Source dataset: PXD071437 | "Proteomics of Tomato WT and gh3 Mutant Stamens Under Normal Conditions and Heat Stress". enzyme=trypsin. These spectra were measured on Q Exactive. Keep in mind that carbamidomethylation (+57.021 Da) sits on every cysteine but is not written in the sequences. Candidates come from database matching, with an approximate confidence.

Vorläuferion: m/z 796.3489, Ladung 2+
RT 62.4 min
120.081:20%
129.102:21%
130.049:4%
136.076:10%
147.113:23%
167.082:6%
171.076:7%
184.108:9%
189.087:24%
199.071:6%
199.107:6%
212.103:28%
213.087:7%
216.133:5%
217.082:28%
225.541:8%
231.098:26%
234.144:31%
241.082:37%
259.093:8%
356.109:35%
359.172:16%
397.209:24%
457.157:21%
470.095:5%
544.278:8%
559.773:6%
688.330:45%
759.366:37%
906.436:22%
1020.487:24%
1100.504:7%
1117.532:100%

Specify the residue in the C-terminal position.
K, lysine.

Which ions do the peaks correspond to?
* 147.113 = y1+ +K
* 234.144 = y2+ +S
* 397.209 = y3+ +Y
* 544.278 = y4+ +F
* 688.330 = y6+ +GS
* 759.366 = y7+ +A
* 906.436 = y8+ +F
* 1020.487 = y9+ +N
* 1117.532 = y10+ +P
* 259.093 = b2+ +EE
* 129.102 = y1-H2O+
* 216.133 = y2-H2O+
* 1100.504 = y10-NH3+
* 241.082 = b2-H2O+
* 356.109 = b3-H2O+
* 457.157 = b4-H2O+
* 231.098 = a2+
* 184.108 = int(PN-CO)
* 189.087 = int(DT-CO)
* 199.071 = int(DT-H2O)
* 199.107 = int(TP)
* 212.103 = int(PN)
* 217.082 = int(DT)
* 359.172 = int(PNF)
* 120.081 = imm. F
* 136.076 = imm. Y

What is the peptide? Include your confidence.
EEDTPNFAGSFYSK
How sure: very high, 99%
Could also be: nothing close

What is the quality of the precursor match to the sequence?
Calculated m/z 796.3492 implies an error of -0.4 ppm.